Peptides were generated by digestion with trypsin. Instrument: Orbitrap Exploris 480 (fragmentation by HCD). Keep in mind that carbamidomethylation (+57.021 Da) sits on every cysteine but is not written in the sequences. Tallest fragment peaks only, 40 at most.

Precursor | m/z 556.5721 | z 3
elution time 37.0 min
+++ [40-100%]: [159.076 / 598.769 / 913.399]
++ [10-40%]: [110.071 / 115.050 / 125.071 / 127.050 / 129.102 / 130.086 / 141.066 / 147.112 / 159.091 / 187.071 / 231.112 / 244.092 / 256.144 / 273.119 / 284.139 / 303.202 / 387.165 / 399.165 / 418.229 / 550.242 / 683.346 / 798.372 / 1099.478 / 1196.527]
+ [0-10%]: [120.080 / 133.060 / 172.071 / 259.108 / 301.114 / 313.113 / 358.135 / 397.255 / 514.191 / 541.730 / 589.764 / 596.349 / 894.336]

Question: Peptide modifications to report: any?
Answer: Yes, deamidation on N3.

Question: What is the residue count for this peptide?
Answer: A total of 17 residues.

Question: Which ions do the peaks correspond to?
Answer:
y1 147.11
y3 303.20
y4 418.23
y7 683.35
y8 798.37
y9 913.40
y10 1099.48
y10^2 550.24
y11 1196.53
y11^2 598.77
b2 115.05
b4 301.11
b5 358.14
y1-18 129.10
y1-17 130.09
y10-17^2 541.73
y11-18^2 589.76
a4 273.12
internal N[Deamidated]A-28 159.08
internal GN 172.07
internal N[Deamidated]A 187.07
internal GN[Deamidated]A 244.09
internal PW-28 256.14
internal PW 284.14
internal PWD 399.17
internal PWDD 514.19
imm. H 110.07
imm. W 159.09

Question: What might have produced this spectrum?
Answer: GGN[Deamidated]AGNPWDDGAHDGVK - 95%